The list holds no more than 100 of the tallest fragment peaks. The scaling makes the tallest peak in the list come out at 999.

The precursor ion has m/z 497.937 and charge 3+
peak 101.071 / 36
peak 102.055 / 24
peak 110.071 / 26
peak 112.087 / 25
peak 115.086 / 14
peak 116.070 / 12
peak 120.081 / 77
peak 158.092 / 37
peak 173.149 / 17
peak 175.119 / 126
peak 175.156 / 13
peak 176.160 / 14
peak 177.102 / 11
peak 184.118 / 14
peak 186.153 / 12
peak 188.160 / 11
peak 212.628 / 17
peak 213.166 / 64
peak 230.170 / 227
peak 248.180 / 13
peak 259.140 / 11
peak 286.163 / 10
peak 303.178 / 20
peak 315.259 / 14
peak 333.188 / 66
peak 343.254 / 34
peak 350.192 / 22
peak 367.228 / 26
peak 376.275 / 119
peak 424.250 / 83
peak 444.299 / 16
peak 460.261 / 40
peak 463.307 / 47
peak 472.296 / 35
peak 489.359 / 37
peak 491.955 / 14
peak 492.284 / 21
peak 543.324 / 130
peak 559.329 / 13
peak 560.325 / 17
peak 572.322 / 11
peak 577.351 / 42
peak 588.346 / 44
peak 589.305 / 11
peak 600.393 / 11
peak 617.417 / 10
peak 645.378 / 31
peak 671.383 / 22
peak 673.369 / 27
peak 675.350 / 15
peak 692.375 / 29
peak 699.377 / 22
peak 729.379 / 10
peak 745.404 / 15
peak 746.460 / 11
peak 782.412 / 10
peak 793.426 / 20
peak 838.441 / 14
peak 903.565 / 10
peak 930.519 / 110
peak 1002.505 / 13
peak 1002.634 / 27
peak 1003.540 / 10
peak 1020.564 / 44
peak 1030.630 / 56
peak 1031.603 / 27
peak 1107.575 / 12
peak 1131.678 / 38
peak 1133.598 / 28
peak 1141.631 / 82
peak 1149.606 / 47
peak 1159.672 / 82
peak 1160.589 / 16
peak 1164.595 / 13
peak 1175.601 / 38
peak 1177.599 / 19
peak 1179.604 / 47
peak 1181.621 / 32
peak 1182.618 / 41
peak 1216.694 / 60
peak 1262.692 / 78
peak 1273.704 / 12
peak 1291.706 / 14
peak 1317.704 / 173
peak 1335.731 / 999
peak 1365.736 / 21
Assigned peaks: 376.275 [y1] | 463.307 [y2] | 577.351 [y3] | 692.375 [y4] | 793.426 [y5] | 367.228 [b1] | 184.118 [b1 2+] | 424.250 [b2] | 212.628 [b2 2+] | 286.163 [b3 2+] | 699.377 [b4] | 350.192 [b4 2+] | 560.325 [y3-NH3] | 675.350 [y4-NH3] | 782.412 [b5-H2O] | 543.324 [a3] | 671.383 [a4] | 101.071 [Imm-Q] | 110.071 [Imm-H] | 120.081 [Imm-F] | 230.170 [intact tag]
Putative peptide: [+229.1629]-HGFQTDNSK[+229.1629], high, 99%
Elemental formula: C59[13C]8H104N16[15N]2O20; Theoretical neutral mass: 1490.7883 Da; Bond coverage: 8 of 8; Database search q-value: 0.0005; Precursor neutral mass: 1490.789 Da; Order taken from the database: none

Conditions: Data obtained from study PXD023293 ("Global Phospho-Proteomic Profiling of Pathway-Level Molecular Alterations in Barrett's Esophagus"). The biological source of the sample is Homo sapiens. Conditions of this sample: material: esophageal biopsy; multiplexed: Barrett's esophagus, paired adjacent normal and non-Barrett's control biopsies. The protein sample was treated with trypsin for digestion. The instrument in this experiment was Q Exactive HF-X. Peaks come from MaxQuant's processed lists, in which most multiply charged fragments are given as 1+.